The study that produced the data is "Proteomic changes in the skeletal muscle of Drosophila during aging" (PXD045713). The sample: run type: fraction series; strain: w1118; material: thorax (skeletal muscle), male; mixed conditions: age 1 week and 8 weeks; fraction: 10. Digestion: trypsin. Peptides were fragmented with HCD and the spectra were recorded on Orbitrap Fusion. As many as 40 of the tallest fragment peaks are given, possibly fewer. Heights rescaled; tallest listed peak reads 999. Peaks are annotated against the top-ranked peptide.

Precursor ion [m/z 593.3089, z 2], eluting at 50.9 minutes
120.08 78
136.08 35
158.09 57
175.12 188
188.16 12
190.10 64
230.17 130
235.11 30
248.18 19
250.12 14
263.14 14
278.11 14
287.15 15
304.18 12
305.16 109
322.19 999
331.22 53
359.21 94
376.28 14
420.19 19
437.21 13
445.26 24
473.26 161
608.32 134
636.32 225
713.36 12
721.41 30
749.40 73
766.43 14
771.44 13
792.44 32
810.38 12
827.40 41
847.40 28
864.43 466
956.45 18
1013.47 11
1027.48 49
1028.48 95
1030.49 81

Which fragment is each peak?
{"120.08": "immonium F", "136.08": "immonium Y", "158.09": "y(1)-NH3+", "175.12": "y(1)+", "230.17": "intact tag", "250.12": "int. NY-CO", "278.11": "int. NY", "304.18": "y(2)-H2O+", "305.16": "y(2)-NH3+", "322.19": "y(2)+", "331.22": "a(1)+", "359.21": "b(1)+", "420.19": "y(3)-NH3+", "437.21": "y(3)+", "445.26": "a(2)+", "473.26": "b(2)+", "608.32": "a(3)+", "636.32": "b(3)+", "713.36": "y(5)+", "721.41": "a(4)+", "749.40": "b(4)+", "810.38": "y(6)-NH3+", "827.40": "y(6)+", "847.40": "b(5)-NH3+", "864.43": "b(5)+"}

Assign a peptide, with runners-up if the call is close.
{"[+229.1629]-ENYIDFR": "99%"}

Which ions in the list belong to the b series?
b1, b2, b3, b4 and b5.

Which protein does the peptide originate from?
RE65532p (Vdup1, Q8SYE1), residues 65 to 71.

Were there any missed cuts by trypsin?
No.

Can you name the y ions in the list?
y1, y2, y3, y5 and y6.